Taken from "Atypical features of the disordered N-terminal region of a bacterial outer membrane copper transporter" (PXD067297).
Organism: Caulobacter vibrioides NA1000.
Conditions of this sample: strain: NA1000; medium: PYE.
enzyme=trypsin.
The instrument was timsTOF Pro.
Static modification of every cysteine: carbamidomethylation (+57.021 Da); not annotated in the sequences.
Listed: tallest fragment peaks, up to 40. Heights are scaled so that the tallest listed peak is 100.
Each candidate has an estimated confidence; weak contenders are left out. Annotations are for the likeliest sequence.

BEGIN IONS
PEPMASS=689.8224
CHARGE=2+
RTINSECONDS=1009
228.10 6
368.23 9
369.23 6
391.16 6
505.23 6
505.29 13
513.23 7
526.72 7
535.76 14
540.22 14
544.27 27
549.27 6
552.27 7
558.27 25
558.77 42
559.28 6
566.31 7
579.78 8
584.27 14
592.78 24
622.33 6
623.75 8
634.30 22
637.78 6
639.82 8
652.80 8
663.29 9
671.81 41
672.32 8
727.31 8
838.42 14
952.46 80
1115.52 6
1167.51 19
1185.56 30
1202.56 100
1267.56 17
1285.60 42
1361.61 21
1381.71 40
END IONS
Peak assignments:
368.23 → b4
505.29 → b5
838.42 → b8
952.46 → b9
1115.52 → b10
558.27 → b10^2+
1202.56 → b11
549.27 → b10-H2O^2+
592.78 → b11-H2O^2+
1285.60 → b12-H2O
First choice: KPAAHADFNYSTG
How sure: secure
Mods: none; Precursor mass error: -0.8 ppm; Matched intensity: 43%; Bond coverage: 6 of 12; Taxon: Caulobacter vibrioides; Measured neutral mass: 1377.630 Da; Peptide ends: one end was not made by the enzyme; Order taken from the database: K1-A4, A6-F8, T12-G13